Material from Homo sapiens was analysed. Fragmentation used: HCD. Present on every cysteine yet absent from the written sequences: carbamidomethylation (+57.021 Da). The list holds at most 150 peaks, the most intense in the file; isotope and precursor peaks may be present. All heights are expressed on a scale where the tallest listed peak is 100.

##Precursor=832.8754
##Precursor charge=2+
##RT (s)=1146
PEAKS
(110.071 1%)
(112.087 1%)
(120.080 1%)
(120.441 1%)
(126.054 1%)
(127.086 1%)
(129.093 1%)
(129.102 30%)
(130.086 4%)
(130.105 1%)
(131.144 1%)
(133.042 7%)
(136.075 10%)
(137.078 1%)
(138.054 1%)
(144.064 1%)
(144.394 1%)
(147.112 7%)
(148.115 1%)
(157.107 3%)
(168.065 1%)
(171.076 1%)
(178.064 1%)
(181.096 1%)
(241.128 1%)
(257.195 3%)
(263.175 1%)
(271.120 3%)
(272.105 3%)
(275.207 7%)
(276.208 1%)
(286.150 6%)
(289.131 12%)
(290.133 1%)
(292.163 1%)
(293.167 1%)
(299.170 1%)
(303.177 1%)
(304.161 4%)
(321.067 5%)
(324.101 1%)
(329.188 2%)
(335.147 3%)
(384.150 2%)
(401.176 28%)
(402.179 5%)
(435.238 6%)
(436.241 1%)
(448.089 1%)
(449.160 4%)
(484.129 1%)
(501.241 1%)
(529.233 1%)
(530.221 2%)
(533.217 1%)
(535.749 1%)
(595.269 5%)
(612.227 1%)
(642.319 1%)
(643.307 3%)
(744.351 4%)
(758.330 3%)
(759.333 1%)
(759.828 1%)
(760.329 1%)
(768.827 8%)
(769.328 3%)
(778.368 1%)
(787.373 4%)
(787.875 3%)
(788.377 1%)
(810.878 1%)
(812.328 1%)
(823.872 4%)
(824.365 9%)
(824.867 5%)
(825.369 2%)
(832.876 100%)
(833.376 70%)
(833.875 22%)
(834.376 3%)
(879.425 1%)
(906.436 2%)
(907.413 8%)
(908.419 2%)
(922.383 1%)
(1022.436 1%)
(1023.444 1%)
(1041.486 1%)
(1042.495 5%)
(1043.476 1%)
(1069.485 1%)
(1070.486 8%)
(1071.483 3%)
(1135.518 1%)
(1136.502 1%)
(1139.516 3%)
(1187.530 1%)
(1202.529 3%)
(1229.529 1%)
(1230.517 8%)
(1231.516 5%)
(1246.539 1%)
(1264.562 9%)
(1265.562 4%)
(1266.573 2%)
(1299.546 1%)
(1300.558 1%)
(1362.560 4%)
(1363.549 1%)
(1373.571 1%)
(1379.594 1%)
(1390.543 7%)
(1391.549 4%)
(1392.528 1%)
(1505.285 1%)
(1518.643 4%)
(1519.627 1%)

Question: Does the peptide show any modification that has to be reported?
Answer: Yes, specifically deamidation on N3.

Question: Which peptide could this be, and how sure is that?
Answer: REN[Deamidated]ELTYYCCKK (confidence 0.99)

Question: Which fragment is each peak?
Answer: precursor^2+ 832.876, precursor^2+ M+1 833.376, y1-18 129.102, b3 401.176, precursor^2+ M+2 833.875, int. CK 289.131, immonium Y 136.075, precursor-17^2+ 824.365, y9 1264.562, b7 907.413, b8 1070.486, b9 1230.517, b10 1390.543, y2 275.207, y1 147.112, immonium C(cam) 133.042, y3 435.238, b2 286.150, b3 M+1 402.179, precursor-17^2+ M+1 824.867, int. CC 321.067, b9 M+1 1231.516, y4 595.269, y1-17 130.086, y10-17 1362.560, b11 1518.643, b10 M+1 1391.549, int. CCK 449.160, y9 M+1 1265.562, b6 744.351, precursor-18^2+ 823.872, b8 M+1 1071.483, precursor^2+ M+3 834.376, b5 643.307, y2-18 257.195, y5 758.330, y9 M+2 1266.573, b4 530.221, b7 M+1 908.419, precursor-17^2+ M+2 825.369, b3-17 384.150, b11^2+ M+1 760.329, b11^2+ 759.828, y1-18 M+1 130.105, a7 879.425, y7 1022.436, int. YC 324.101, y10 1379.594, int. YCC 484.129, int. CK M+1 290.133, y2 M+1 276.208, y5 M+1 759.333, immonium R-17 112.087, y8 1135.518, int. YCCK 612.227, y9-18 1246.539, y7 M+1 1023.444, immonium Y M+1 137.078, b8^2+ 535.749, y3 M+1 436.241, y1 M+1 148.115

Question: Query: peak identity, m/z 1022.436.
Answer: m/z 1022.436 = y7; the last 7 residues (TYYCCKK), charge 1+.

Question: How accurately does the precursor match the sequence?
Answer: From the calculated m/z, 832.8740, an error of +1.7 ppm follows.

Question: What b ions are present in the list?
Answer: b2, b3, b4, b5, b6, b7, b8, b9, b10 and b11.